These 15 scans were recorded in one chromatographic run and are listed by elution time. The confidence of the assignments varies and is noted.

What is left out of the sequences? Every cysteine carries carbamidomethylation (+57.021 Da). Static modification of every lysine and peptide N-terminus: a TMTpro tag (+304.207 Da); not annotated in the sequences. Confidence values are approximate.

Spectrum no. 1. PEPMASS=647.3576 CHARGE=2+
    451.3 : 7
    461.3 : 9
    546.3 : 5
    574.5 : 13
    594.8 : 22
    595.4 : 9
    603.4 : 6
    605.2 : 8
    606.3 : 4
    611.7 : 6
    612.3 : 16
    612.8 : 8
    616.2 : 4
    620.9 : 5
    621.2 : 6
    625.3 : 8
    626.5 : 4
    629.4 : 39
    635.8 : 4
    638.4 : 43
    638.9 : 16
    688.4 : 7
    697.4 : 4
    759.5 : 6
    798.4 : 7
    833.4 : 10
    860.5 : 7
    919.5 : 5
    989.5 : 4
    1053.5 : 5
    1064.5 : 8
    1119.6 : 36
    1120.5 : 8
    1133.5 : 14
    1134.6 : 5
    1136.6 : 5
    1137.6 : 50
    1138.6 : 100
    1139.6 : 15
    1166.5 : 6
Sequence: GVINATSGDR 99%
Elemental formula: C47[13C]7H93N15[15N]2O19 | Error: -0.2 ppm | Source protein: Forsythia cell detaching factor protein (KY5_6874c, A0A291QJY9) | Protein's organism: Streptomyces formicae | Cleavage: one end was not made by the enzyme
Assignments:
- 461.3: b2
- 546.3: a3
- 574.5: b3
- 638.4: prec-H2O 2+
- 688.4: b4
- 759.5: b5
- 833.4: y8
- 860.5: b6
- 919.5: a7
- 1119.6: b9
- 1120.5: b9 M+1

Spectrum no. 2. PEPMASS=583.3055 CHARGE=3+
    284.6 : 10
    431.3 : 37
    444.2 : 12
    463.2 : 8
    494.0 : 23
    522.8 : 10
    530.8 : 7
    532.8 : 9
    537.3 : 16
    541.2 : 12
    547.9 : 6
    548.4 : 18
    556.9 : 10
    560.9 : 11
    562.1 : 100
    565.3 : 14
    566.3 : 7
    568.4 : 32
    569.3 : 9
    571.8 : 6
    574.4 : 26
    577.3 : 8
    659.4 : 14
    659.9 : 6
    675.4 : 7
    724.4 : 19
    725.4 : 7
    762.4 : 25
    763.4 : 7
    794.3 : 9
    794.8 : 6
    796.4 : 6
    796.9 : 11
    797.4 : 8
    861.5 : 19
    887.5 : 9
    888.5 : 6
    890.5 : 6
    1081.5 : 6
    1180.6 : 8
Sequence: GTPSDVYGVHGAAGR 99%
Elemental formula: C69[13C]7H119N21[15N]2O24 | Error: -1.6 ppm | Source protein: Cupin type-2 domain-containing protein (KY5_0703, A0A291Q1W4) | Protein's organism: Streptomyces formicae | Cleavage: one end was not made by the enzyme
Assignments:
- 284.6: y6 2+
- 431.3: y5
- 444.2: y9 2+
- 463.2: b2
- 494.0: y10 2+
- 532.8: b8-H2O 2+ or b8-NH3 2+
- 541.2: b8 2+
- 568.4: y6
- 569.3: y6 M+1
- 577.3: prec-H2O 3+
- 659.4: b10 2+
- 724.4: y8
- 725.4: y8 M+1
- 762.4: b5
- 763.4: b5 M+1
- 861.5: b6
- 887.5: y9
- 888.5: y9 M+1
- 1081.5: b8
- 1180.6: b9

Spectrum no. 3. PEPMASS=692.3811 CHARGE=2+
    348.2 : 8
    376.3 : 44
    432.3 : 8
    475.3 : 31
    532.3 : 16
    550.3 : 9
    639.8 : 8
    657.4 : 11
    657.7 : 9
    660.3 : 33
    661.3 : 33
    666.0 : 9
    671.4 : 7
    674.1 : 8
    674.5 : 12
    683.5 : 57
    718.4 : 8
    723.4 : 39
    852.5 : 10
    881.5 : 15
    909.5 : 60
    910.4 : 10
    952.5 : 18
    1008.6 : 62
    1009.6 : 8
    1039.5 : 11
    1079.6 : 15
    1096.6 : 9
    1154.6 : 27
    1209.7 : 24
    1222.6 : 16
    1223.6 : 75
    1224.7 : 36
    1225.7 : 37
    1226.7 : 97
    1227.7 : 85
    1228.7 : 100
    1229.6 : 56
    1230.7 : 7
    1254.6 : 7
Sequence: AVGQ(+0.98)GYASGLR 99%
Elemental formula: C54[13C]7H99N15[15N]2O19 | Error: -0.2 ppm
Assignments:
- 348.2: a1
- 376.3: b1
- 432.3: y4
- 475.3: b2
- 532.3: b3
- 661.3: b4
- 683.5: prec-H2O 2+
- 718.4: b5
- 723.4: y7
- 852.5: y8
- 881.5: b6
- 909.5: y9
- 910.4: y9 M+1
- 952.5: b7
- 1008.6: y10
- 1009.6: y10 M+1
- 1039.5: b8
- 1079.6: b9-NH3
- 1096.6: b9
- 1209.7: b10

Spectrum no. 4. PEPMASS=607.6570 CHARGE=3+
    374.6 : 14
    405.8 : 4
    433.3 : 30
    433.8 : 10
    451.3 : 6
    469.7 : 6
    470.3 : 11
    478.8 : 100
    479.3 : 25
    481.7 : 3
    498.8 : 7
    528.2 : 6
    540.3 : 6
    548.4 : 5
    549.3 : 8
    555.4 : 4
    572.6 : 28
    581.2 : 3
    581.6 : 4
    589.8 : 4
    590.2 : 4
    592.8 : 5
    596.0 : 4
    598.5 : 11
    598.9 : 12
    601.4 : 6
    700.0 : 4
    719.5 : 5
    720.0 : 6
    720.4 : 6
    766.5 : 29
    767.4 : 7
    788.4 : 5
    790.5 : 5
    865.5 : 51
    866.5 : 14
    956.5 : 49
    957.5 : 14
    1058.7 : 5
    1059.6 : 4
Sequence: NISFVPAN(+0.98)GQQGQR 70%
Assignments:
- 433.3: b5 2+
- 470.3: y4-H2O or y9-NH3 2+
- 478.8: y9 2+
- 528.2: y10 2+
- 598.5: y5-H2O
- 601.4: b3-H2O
- 766.5: b4
- 767.4: b4 M+1
- 788.4: y7
- 865.5: b5
- 866.5: b5 M+1
- 956.5: y9
- 957.5: y9 M+1

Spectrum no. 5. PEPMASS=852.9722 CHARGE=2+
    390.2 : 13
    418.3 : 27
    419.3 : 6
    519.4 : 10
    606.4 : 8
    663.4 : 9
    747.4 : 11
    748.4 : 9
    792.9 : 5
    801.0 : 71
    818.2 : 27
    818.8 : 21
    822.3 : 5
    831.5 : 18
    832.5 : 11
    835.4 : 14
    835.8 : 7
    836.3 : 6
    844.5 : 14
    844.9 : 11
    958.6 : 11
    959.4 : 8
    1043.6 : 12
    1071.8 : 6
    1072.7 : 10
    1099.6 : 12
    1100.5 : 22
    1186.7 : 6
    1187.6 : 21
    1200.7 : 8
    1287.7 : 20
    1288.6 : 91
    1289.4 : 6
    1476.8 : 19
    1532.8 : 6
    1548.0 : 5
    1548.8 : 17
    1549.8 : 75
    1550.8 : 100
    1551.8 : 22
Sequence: ITSGPVVLQNCGR 90%
Elemental formula: C66[13C]7H126N20[15N]2O22S | Error: -0.9 ppm | Source protein: Pigment protein (KY5_8117, A0A291QNQ0) | Protein's organism: Streptomyces formicae | Cleavage: one end was not made by the enzyme
Assignments:
- 390.2: a1
- 418.3: b1
- 419.3: b1 M+1
- 519.4: b2
- 606.4: b3
- 663.4: b4
- 747.4: y6
- 831.5: a6
- 844.9: prec-NH3 2+
- 958.6: b7
- 1071.8: b8
- 1099.6: y10
- 1186.7: y11
- 1287.7: y12

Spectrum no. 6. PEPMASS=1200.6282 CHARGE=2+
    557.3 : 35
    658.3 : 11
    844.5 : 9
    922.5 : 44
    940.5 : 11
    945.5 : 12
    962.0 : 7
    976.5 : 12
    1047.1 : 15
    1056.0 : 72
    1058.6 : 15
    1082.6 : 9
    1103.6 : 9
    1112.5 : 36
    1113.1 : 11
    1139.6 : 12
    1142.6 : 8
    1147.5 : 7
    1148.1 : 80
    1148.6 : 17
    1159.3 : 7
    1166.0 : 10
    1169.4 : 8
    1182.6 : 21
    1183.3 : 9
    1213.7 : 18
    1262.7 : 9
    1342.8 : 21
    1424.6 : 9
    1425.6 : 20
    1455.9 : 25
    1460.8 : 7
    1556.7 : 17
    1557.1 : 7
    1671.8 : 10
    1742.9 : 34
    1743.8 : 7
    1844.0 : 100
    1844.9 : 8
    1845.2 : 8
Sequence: GYATGSVTTAELTDATPAVLAS 90%
Elemental formula: C98[13C]7H171N23[15N]2O38 | Error: +1.1 ppm | Source protein: Alkaline phosphatase (KY5_4199c, A0A291QCJ4) | Protein's organism: Streptomyces formicae | Cleavage: one end was not made by the enzyme
Assignments:
- 557.3: y6
- 658.3: y7
- 844.5: y9
- 922.5: b7-H2O
- 940.5: b7
- 945.5: y10
- 1058.6: y11
- 1142.6: b9
- 1213.7: b10
- 1342.8: b11
- 1455.9: b12
- 1460.8: y15
- 1556.7: b13
- 1671.8: b14
- 1742.9: b15
- 1743.8: b15 M+1
- 1844.0: b16
- 1844.9: b16 M+1

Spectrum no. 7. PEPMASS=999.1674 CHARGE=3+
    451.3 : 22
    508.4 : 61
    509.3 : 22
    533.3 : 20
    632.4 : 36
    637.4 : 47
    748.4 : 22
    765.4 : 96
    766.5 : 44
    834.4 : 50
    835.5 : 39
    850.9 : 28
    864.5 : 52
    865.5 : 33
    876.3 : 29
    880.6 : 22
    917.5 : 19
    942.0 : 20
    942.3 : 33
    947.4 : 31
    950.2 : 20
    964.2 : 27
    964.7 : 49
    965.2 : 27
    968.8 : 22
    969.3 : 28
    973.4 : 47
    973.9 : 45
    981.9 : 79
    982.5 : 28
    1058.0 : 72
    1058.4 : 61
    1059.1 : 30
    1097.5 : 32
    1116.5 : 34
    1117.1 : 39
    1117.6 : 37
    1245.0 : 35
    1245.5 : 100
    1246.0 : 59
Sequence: DIVSDPASCTFDSSLTMVQEGK 90%
Elemental formula: C115[13C]14H209N27[15N]4O45S2 | Error: -0.3 ppm | Source protein: NAD-dependent glyceraldehyde-3-phosphate dehydrogenase (KY5_1871c, A0A291Q5A1) | Protein's organism: Streptomyces formicae | Cleavage: one end was not made by the enzyme
Assignments:
- 451.3: y1
- 508.4: y2
- 509.3: y2 M+1
- 533.3: b2
- 632.4: b3
- 637.4: y3
- 748.4: y4-NH3
- 765.4: y4
- 766.5: y4 M+1
- 834.4: b5
- 850.9: b13 2+
- 864.5: y5
- 865.5: y5 M+1
- 1116.5: b18 2+
- 1245.0: b20 2+

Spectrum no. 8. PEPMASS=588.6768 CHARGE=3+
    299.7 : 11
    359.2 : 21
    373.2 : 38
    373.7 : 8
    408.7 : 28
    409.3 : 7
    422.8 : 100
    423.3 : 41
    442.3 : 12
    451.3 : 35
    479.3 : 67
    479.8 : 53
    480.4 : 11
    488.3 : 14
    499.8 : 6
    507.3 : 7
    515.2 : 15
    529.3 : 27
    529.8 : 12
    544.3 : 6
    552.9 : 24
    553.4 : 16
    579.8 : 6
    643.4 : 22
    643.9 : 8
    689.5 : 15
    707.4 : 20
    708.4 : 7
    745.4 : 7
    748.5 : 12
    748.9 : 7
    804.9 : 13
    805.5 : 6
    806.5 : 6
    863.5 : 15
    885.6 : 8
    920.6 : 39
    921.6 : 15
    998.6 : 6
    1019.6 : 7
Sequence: HVGFVGGVDIPLIH 99%
Elemental formula: C77[13C]7H131N19[15N]2O20 | Error: +1.8 ppm | Source protein: Nucleoside ABC transporter, periplasmic nucleoside-binding protein (KY5_5017, A0A291QF21) | Protein's organism: Streptomyces formicae | Cleavage: one end was not made by the enzyme
Assignments:
- 299.7: b3 2+
- 373.2: b4 2+
- 422.8: b5 2+
- 442.3: b1
- 451.3: b6 2+
- 479.3: y4
- 479.8: b7 2+
- 529.3: b8 2+
- 643.4: b10 2+
- 689.5: y6-H2O
- 707.4: y6
- 708.4: y6 M+1
- 745.4: b4
- 748.5: b12 2+
- 804.9: b13 2+
- 863.5: y8
- 920.6: y9
- 921.6: y9 M+1
- 1019.6: y10

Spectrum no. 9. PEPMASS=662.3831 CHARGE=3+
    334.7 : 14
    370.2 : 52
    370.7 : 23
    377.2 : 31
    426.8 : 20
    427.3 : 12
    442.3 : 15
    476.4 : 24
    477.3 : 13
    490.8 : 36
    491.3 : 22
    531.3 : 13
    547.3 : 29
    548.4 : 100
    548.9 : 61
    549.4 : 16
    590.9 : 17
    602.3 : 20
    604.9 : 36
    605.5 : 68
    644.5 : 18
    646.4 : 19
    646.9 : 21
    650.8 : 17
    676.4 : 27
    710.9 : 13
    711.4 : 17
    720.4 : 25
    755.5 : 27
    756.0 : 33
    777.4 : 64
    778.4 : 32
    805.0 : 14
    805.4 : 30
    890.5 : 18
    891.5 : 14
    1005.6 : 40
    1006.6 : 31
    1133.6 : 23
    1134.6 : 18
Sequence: HLLALQDITEAVTTR 99%
Elemental formula: C81[13C]7H150N22[15N]2O27 | Error: -0.2 ppm | Source protein: Putative peptidase (KY5_7738, A0A291QML6) | Protein's organism: Streptomyces formicae | Cleavage: one end was not made by the enzyme
Assignments:
- 334.7: b3 2+
- 370.2: b4 2+
- 377.2: y3
- 426.8: b5 2+
- 442.3: b1
- 476.4: y4
- 490.8: b6 2+
- 547.3: y5
- 548.4: b7 2+
- 604.9: b8 2+
- 646.4: b9-H2O 2+
- 676.4: y6
- 720.4: b10 2+
- 755.5: b11 2+
- 777.4: y7
- 778.4: y7 M+1
- 805.4: b12 2+
- 890.5: y8
- 1005.6: y9
- 1006.6: y9 M+1
- 1133.6: y10
- 1134.6: y10 M+1

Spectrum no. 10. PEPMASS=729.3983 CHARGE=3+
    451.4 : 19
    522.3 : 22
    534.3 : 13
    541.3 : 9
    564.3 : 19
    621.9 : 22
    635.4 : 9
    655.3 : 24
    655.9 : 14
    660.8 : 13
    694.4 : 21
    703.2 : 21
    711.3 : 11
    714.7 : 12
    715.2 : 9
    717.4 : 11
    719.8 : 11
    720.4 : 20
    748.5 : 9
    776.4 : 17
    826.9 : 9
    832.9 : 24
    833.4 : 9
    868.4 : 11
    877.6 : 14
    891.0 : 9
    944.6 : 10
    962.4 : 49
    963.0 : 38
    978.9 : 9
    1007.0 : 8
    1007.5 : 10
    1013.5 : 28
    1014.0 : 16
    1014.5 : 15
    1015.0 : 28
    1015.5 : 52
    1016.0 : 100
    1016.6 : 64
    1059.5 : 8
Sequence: TGAPTPDDLDELLAK and a sodium ion in place of a proton (+21.982 Da), position not fixed by the fragments 90%
Source protein: cAMP-binding proteins-catabolite gene activator and regulatory subunit of cAMP-dependent protein kinase (KY5_2744, A0A291Q809) | Protein's organism: Streptomyces formicae
Assignments:
- 451.4: y1
- 522.3: y2
- 534.3: b3
- 564.3: y7 2+
- 621.9: y8 2+
- 635.4: y3
- 655.3: b10 2+
- 719.8: b11 2+
- 748.5: y4
- 776.4: b12 2+
- 826.9: y12 2+
- 832.9: b13 2+
- 868.4: b14 2+
- 877.6: y5
- 891.0: y14 2+
- 944.6: b7
- 1059.5: b8

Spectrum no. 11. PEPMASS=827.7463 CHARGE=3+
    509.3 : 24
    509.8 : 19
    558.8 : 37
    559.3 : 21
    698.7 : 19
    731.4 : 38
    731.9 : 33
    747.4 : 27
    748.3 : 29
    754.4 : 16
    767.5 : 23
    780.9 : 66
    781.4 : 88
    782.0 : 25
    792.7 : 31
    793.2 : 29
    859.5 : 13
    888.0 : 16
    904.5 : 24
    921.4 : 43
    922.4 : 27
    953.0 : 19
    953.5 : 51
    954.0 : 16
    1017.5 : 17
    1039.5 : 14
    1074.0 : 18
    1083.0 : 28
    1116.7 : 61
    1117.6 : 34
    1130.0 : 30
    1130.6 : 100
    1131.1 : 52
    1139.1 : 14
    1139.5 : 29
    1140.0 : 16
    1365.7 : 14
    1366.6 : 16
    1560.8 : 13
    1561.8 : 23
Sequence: VVDDGNLVCAGGVSSGIDGSLW 60%
Assignments:
- 558.8: b8 2+ or y12-H2O 2+
- 731.4: b12 2+
- 747.4: y7
- 780.9: b13 2+
- 904.5: b6
- 921.4: y9
- 922.4: y9 M+1
- 953.5: b17 2+
- 1017.5: b7
- 1083.0: b20 2+
- 1116.7: b8
- 1117.6: b8 M+1
- 1130.0: b21-H2O 2+
- 1139.5: b21 2+
- 1365.7: y14
- 1560.8: b13

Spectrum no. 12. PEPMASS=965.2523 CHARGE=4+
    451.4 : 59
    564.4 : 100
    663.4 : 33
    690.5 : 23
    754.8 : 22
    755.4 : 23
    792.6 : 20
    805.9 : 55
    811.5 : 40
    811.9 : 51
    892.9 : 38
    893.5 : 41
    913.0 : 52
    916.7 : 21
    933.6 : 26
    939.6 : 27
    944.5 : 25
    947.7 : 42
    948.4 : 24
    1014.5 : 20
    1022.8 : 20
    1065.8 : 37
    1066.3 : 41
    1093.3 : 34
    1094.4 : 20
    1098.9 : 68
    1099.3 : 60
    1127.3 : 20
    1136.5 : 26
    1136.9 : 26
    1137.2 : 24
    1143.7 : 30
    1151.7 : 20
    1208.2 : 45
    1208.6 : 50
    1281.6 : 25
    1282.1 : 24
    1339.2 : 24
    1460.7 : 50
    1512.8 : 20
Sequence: QAAEHPGTALVEIYQN(+0.98)CNIFNDGAFEVLK 40%; alternatively QAAEHPGTALVEIYQNCNIFNDGAFEVLK selected as M+1 25%; alternatively QAAEHPGTALVEIYQ(+0.98)NCNIFNDGAFEVLK 10%; alternatively QAAEHPGTALVEIYQNCN(+0.98)IFNDGAFEVLK 10%
Source protein: 2-oxoglutarate oxidoreductase, beta subunit (KY5_4743c, A0A291QDI2) | Protein's organism: Streptomyces formicae
Assignments for the first candidate:
- 451.4: y1
- 564.4: y2
- 663.4: y3
- 690.5: b11 2+
- 755.4: b12 2+
- 792.6: y4
- 811.9: b13 2+
- 892.9: b14 2+
- 939.6: y5
- 1014.5: b16 2+
- 1151.7: b18 2+
- 1208.2: b19 2+
- 1281.6: b20 2+

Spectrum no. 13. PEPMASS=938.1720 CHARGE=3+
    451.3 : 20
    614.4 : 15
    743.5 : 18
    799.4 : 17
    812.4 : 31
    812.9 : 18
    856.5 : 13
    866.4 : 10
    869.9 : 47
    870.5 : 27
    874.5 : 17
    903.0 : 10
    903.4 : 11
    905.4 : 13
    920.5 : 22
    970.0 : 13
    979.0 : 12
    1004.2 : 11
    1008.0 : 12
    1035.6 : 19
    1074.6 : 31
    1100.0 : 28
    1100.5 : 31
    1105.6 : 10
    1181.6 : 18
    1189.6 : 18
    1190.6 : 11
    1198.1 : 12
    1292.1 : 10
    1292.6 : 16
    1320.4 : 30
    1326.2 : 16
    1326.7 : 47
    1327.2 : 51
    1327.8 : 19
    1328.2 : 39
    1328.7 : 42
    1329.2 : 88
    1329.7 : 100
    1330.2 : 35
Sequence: NALSALGAALNVSDDAFLEYK with a sodium ion in place of a proton (+21.982 Da); the site is not settled 90%
Source protein: Putative membrane protein (KY5_2045, A0A291Q6F1) | Protein's organism: Streptomyces formicae
Assignments:
- 451.3: y1
- 614.4: y2
- 743.5: y3
- 812.4: b14 2+
- 856.5: y4
- 869.9: b15 2+
- 874.5: b6
- 905.4: b16 2+
- 970.0: y15 2+ or b17-H2O 2+
- 979.0: b17 2+
- 1035.6: b18 2+
- 1074.6: y6
- 1100.5: b19 2+
- 1105.6: y18 2+
- 1181.6: b20 2+
- 1189.6: y7
- 1190.6: y7 M+1
- 1198.1: y20 2+
- 1326.7: y8

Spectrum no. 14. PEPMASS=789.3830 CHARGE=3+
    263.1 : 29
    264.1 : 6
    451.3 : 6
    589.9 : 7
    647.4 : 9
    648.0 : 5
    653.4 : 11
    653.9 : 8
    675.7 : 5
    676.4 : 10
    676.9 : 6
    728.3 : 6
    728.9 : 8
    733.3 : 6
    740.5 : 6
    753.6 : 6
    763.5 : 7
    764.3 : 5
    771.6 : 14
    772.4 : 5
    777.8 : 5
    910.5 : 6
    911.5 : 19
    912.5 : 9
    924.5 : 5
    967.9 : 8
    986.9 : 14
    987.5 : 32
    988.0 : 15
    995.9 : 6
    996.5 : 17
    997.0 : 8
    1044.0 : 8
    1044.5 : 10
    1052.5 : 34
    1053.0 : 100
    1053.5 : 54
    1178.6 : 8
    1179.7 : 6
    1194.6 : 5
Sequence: LADCFPAVDYFENSGLPF 90%
Elemental formula: C104[13C]7H157N21[15N]2O32S | Error: +0.4 ppm | Cleavage: one end was not made by the enzyme
Assignments:
- 263.1: y2
- 589.9: b8 2+
- 647.4: b9 2+
- 728.9: b10 2+
- 763.5: y7
- 910.5: y8
- 911.5: b5
- 912.5: b5 M+1
- 967.9: b14 2+
- 987.5: b15-H2O 2+
- 995.9: b15 2+
- 1044.0: b16-H2O 2+ or b16-NH3 2+
- 1053.0: b16 2+
- 1178.6: b8
- 1179.7: b8 M+1

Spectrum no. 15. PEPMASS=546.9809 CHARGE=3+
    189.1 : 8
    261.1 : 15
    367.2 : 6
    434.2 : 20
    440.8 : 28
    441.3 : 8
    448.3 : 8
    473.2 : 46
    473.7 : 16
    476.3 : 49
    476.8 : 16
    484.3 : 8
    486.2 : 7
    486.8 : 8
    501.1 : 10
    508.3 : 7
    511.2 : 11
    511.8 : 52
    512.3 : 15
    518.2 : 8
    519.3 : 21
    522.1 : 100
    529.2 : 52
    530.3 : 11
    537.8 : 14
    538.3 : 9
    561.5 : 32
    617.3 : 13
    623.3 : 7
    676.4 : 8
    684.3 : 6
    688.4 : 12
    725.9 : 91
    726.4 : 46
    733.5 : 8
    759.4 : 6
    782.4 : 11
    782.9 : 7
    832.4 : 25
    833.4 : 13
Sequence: TITLFAAVDDVLG 90%
Elemental formula: C69[13C]7H124N14[15N]2O23 | Error: +0.5 ppm | Source protein: Uncharacterized protein (KY5_6407c, A0A291QJ05) | Protein's organism: Streptomyces formicae | Cleavage: one end was not made by the enzyme
Assignments:
- 189.1: y2
- 476.3: b6 2+
- 511.8: b7 2+
- 518.2: y5
- 519.3: b2
- 561.5: b8 2+
- 617.3: y6
- 676.4: b10 2+
- 688.4: y7
- 725.9: b11 2+
- 733.5: b4
- 759.4: y8
- 782.4: b12 2+

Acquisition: The biological source of the sample is Streptomyces formicae. Recorded for this sample: material: whole-cell biomass; medium: SFM agar; time: 5 days growth. Proteins were digested with trypsin. Fragmentation was carried out by CID, with Orbitrap Eclipse as the instrument. Expect fragment mass errors of up to 0.5 m/z.